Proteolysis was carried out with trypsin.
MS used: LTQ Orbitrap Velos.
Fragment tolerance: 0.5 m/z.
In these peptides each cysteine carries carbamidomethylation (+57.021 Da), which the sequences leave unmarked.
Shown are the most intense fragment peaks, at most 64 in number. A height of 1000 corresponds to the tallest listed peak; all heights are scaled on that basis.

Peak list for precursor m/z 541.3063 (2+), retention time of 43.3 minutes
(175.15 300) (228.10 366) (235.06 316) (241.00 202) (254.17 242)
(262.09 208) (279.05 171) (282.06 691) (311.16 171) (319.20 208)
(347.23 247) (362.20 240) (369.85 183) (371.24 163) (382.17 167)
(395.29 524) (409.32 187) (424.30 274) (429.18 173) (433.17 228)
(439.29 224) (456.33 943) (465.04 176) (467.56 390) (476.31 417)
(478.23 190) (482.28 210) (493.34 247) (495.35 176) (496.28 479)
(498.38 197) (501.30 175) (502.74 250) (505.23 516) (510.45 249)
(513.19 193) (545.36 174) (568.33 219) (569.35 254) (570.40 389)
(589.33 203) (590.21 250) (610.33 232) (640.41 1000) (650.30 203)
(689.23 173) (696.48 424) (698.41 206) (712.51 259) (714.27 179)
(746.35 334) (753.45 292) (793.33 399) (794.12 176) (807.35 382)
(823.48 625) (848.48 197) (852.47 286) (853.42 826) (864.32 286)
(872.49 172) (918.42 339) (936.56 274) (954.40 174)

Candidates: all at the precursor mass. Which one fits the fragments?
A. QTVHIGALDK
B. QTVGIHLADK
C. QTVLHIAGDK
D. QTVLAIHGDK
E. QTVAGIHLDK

The answer is D. Matched b and y ions stand at 3 for A, 4 for B, 6 for C, 9 for D and 4 for E.

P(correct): 99%
Peak labels: y6 (640.41); y4 (456.33); y7 (753.45); y8 (852.47); b4-H2O (424.30); y9-NH3 (936.56); y5 (569.35); y4-NH3 (439.29); y2 (262.09); y3 (319.20); b5 (513.19); b5-H2O (495.35); b3-H2O (311.16)